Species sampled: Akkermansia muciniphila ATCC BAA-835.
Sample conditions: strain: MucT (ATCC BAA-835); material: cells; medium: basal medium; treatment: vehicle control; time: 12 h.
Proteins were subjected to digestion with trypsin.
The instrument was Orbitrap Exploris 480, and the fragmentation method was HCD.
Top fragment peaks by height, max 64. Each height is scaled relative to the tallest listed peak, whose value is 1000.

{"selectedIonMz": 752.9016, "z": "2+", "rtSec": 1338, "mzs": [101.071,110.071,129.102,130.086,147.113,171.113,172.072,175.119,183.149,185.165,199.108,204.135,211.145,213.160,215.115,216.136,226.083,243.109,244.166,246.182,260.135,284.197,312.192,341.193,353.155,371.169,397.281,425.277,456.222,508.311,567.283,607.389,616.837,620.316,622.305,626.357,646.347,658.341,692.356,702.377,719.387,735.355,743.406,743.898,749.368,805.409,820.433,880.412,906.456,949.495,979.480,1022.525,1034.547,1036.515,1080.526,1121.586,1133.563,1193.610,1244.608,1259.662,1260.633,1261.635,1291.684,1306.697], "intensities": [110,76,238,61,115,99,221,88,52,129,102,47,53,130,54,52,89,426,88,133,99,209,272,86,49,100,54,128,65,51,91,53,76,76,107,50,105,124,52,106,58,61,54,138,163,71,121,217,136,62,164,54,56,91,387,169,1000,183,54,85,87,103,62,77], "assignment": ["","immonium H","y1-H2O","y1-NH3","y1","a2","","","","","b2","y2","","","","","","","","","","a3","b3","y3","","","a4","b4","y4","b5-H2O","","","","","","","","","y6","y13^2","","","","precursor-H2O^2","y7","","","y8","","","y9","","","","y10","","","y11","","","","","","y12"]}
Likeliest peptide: TPIITVMGHVDHGK, 99%
PTMs: none
Chemical formula: C66H109N19O19S
Calculated mass: 1503.7868 Da
Precursor mass error: +1.2 ppm
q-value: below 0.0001
From protein: Translation initiation factor IF-2 (infB, B2UQQ3)
Position in protein: 185-198
Species: Akkermansia muciniphila